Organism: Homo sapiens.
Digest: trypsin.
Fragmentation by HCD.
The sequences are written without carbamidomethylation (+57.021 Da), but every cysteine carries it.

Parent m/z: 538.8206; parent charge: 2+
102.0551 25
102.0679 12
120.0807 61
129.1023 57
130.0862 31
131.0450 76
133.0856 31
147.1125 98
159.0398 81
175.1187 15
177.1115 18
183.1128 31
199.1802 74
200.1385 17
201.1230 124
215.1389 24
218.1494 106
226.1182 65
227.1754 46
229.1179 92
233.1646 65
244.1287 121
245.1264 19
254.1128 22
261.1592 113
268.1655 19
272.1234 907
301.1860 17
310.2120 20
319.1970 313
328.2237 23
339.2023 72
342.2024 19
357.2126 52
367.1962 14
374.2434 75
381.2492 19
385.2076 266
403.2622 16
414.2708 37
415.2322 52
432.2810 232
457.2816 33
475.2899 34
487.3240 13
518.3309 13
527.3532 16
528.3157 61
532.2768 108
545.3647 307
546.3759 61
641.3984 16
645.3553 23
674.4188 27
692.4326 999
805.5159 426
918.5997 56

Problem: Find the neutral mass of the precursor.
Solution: With 1.00728 as the proton mass, (m/z − 1.00728) × 2 = 1075.627 Da.

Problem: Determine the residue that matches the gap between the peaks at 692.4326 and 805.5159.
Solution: A difference of 113.0833 is observed; it matches leucine or isoleucine (L/I), residue mass 113.0841.

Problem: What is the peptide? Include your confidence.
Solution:
* [Carbamyl]-DLLFILTAK (0.99)

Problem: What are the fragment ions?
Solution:
* 120.0807 = Imm-F
* 129.1023 = y1-18
* 130.0862 = y1-17
* 131.0450 = a1
* 147.1125 = y1
* 159.0398 = b1
* 199.1802 = LL-28 internal
* 200.1385 = y2-18
* 201.1230 = y2-17
* 215.1389 = LT internal
* 218.1494 = y2
* 227.1754 = LL internal
* 233.1646 = LF-28 internal
* 244.1287 = a2
* 254.1128 = b2-18
* 261.1592 = LF internal
* 272.1234 = b2
* 301.1860 = y3-18
* 310.2120 = ILT-18 internal
* 319.1970 = y3
* 328.2237 = ILT internal
* 357.2126 = a3
* 367.1962 = b3-18
* 374.2434 = LLF internal
* 385.2076 = b3
* 403.2622 = y7(2+)
* 414.2708 = y4-18
* 432.2810 = y4
* 475.2899 = FILT internal
* 487.3240 = LLFI internal
* 527.3532 = y5-18
* 532.2768 = b4
* 545.3647 = y5
* 645.3553 = b5
* 674.4188 = y6-18
* 692.4326 = y6
* 805.5159 = y7
* 918.5997 = y8